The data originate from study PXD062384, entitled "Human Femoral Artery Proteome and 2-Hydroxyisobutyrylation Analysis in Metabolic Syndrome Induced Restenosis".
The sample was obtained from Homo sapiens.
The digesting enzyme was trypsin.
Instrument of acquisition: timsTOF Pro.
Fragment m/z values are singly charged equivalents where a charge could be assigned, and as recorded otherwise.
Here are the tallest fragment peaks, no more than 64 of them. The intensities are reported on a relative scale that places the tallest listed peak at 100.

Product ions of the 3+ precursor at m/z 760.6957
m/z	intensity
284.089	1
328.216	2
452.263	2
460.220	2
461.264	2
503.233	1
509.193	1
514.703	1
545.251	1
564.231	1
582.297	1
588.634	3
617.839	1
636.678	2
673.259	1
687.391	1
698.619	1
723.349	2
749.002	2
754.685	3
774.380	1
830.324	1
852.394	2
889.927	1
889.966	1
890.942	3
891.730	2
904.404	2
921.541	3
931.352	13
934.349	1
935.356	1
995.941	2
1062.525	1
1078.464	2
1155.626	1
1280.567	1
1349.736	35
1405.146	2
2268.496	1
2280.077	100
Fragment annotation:
mz,ion
921.541,y8
461.264,y8²⁺
1155.626,y10
1349.736,y12
889.927,y16²⁺
931.352,b8
514.703,b9²⁺
904.404,b16²⁺
452.263,y8-H2O²⁺
617.839,y11-H2O²⁺
754.685,prec-H2O³⁺
2280.077,prec
Plausible peptides:
  DEEKPC[+57.0215]GDPPSFPHTILQGR | 0.90
Mods: carbamidomethylation on C6
Chemical formula: C98H150N28O33S
Theoretical neutral mass: 2279.0641 Da
Precursor mass error: +0.5 ppm
Explained intensity: 78%
Bonds covered: 6 of 19
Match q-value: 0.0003
Species: Homo sapiens
Order taken from the database: D1-K4, P5-D8, S11-F12, P13-I16, L17-R20